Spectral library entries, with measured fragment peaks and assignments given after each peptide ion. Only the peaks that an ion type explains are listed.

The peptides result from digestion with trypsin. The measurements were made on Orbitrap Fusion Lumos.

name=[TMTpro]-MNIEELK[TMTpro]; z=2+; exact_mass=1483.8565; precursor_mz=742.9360
305.214 <41> (cleaved tag)
436.255 <28> (b1+)
451.320 <100> (y1+)
550.298 <43> (b2+)
564.406 <20> (y2+)
635.383 <18> (a3+)
663.380 <22> (b3+)
734.425 <19> (p-NH3++)
792.427 <18> (b4+)
822.481 <34> (y4+)
921.473 <41> (b5+)
1034.553 <38> (b6+)
END
P(correct): 0.99

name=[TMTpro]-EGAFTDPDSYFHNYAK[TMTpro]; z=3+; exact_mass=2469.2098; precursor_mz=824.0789
110.071 <34> (imm H)
136.076 <13> (imm Y)
213.087 <8> (int. DP)
252.109 <11> (int. HN)
282.107 <10> (int. PDS-H2O)
300.119 <11> (int. PDS)
305.214 <15> (cleaved tag)
434.256 <22> (b1+)
451.319 <51> (y1+)
468.765 <16> (y5++)
522.357 <48> (y2+)
562.314 <22> (b3+)
667.345 <13> (y8++)
681.386 <5> (a4+)
685.419 <33> (y3+)
709.385 <25> (b4+)
773.384 <21> (y10++)
782.429 <4> (y4-NH3+)
799.463 <47> (y4+)
810.429 <22> (b5+)
893.402 <6> (b13++)
907.447 <5> (b6-H2O+)
925.456 <100> (b6+)
936.520 <26> (y5+)
1083.594 <7> (y6+)
1137.534 <14> (b8+)
1206.563 <7> (b9-H2O+)
1224.579 <14> (b9+)
1359.638 <6> (a10+)
1360.638 <7> (a10+ 13C)
1369.631 <6> (b10-H2O+)
1387.633 <12> (b10+)
1534.705 <7> (b11+)
END
P(correct): 0.99

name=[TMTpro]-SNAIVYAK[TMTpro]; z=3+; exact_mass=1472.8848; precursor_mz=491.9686
136.075 <28> (imm Y)
207.112 <4> (int. YA-CO)
235.107 <2> (int. YA)
305.214 <8> (cleaved tag)
392.246 <4> (b1+)
451.320 <39> (y1+)
506.289 <30> (b2+)
522.356 <47> (y2+)
549.331 <19> (a3+)
577.326 <100> (b3+)
662.416 <10> (a4+)
685.419 <32> (y3+)
690.410 <54> (b4+)
784.488 <11> (y4+)
789.477 <18> (b5+)
END
P(correct): 0.99

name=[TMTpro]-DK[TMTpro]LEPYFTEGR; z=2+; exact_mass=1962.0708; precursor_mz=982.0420
175.118 <12> (y1+)
232.140 <34> (y2+)
305.214 <13> (cleaved tag)
344.157 <10> (y3-NH3+)
361.182 <15> (y3+)
420.241 <20> (b1+)
462.229 <14> (y4+)
592.273 <9> (y5-NH3+)
772.428 <19> (y10++)
869.413 <100> (y7+)
965.620 <11> (b3+)
1066.673 <11> (a4+)
1094.668 <49> (b4+)
1543.833 <12> (y10+)
END
P(correct): 0.99

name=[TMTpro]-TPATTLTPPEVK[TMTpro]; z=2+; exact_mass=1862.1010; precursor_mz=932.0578
305.214 <7> (cleaved tag)
406.263 <51> (b1+)
451.320 <15> (y1+)
550.391 <9> (y2+)
574.353 <10> (b3+)
776.488 <9> (y4+)
873.536 <100> (y5+)
923.062 <10> (p-H2O++)
974.587 <27> (y6+)
990.581 <36> (b7+)
END
P(correct): 0.99

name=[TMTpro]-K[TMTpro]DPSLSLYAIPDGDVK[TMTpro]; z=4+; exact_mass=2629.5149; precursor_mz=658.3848
136.076 <25> (imm Y)
305.215 <9> (cleaved tag)
385.135 <22> (int. PDGD)
426.775 <39> (b2++)
451.320 <92> (y1+)
467.761 <37> (y6++)
509.811 <20> (b4-H2O++)
518.817 <22> (b4++)
550.386 <35> (y2+)
575.359 <23> (b5++)
609.869 <53> (b6-H2O++)
618.876 <93> (b6++)
666.412 <42> (b7-H2O++)
675.418 <100> (b7++)
722.435 <27> (y4+)
756.948 <92> (b8++)
792.466 <82> (b9++)
837.461 <25> (y5+)
934.516 <58> (y6+)
END
P(correct): 0.99